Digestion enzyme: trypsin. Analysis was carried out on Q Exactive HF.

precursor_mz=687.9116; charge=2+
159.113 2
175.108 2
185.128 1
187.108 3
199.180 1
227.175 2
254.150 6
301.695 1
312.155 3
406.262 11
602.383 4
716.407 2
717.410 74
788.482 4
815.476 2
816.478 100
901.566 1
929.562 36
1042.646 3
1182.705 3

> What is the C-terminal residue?
Glycine, written G.

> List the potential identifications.
[+304.2071]-TPVDVILASVG
Probability correct: 0.99
Alternatives: none

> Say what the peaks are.
159.113 (internal SV-CO), 175.108 (y2), 185.128 (internal LA), 187.108 (internal SV), 199.180 (internal IL-CO), 227.175 (internal IL), 312.155 (internal PVD), 406.262 (b1), 602.383 (b3), 717.410 (b4), 788.482 (a5), 816.478 (b5), 901.566 (a6), 929.562 (b6), 1042.646 (b7), 1182.705 (b9-H2O)

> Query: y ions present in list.
y2.

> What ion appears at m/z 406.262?
The signal at m/z 406.262 is annotated b1: the first residue (T), charge 1+.